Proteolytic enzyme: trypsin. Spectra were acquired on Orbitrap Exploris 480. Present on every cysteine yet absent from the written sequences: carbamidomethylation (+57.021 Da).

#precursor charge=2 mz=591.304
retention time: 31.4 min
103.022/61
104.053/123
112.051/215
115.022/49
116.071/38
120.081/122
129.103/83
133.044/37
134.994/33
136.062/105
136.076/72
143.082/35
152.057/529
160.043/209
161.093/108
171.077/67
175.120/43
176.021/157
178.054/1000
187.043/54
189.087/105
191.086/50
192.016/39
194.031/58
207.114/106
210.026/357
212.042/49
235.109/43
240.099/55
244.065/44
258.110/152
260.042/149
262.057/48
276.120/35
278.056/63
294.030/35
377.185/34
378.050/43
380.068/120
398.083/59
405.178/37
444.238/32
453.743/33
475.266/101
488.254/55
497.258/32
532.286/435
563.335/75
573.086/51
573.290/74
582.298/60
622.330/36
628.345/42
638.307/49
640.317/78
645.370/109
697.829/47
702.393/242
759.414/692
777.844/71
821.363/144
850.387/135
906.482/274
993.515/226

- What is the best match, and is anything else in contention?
  TSSFGGLGGGSVR
Confidence in the match: 0.99
Not ruled out: none found

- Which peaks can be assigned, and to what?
  y1 = 175.120, y5 = 475.266, y6 = 532.286, y7 = 645.370, y8 = 702.393, y9 = 759.414, y10 = 906.482, y10++ = 453.743, y11 = 993.515, y11++ = 497.258, b2 = 189.087, b3 = 276.120, y7-NH3 = 628.345, y11-H2O++ = 488.254, b2-H2O = 171.077, b3-H2O = 258.110, b4-H2O = 405.178, a2 = 161.093, prec-H2O++ = 582.298, F immonium = 120.081

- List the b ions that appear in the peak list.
  b2 and b3.